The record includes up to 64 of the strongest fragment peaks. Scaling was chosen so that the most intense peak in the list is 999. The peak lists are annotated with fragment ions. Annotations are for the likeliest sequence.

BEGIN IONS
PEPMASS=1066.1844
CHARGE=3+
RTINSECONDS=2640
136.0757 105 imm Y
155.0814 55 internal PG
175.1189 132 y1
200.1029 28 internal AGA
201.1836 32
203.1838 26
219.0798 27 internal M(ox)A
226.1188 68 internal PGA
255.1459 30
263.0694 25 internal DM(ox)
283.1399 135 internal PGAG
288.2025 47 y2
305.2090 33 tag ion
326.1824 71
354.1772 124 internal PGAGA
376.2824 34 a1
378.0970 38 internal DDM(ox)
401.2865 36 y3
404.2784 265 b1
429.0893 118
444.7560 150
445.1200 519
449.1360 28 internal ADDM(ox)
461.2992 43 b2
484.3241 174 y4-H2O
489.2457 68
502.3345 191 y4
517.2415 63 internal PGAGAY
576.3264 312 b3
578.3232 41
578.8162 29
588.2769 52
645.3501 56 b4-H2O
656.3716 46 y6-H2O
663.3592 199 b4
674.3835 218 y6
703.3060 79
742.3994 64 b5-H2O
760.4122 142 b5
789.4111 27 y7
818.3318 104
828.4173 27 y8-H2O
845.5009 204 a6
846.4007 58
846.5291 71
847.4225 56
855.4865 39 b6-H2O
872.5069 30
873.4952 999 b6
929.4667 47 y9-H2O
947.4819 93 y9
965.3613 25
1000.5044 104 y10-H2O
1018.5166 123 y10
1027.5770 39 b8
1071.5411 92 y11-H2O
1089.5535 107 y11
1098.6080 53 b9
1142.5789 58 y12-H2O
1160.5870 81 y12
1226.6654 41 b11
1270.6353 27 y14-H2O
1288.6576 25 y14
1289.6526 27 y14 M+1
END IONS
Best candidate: (itraq8)-VGDSPIPGAGAYADDM(ox)AGAAAATGDGDTLLR [almost certain, 99%]
Elemental formula: C127[13C]7H214N37[15N]O50S; Calculated monoisotopic mass: 3195.5297 Da; Bonds covered: 20 of 30; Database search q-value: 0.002

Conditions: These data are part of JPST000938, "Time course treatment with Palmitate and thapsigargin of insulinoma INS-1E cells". The sample analysed here came from Rattus rattus. The sample: material: INS-1E insulinoma cells; strain: INS-1E. The sample was digested using trypsin. The peptide ions were fragmented by HCD; the mass spectrometer was LTQ Orbitrap Velos.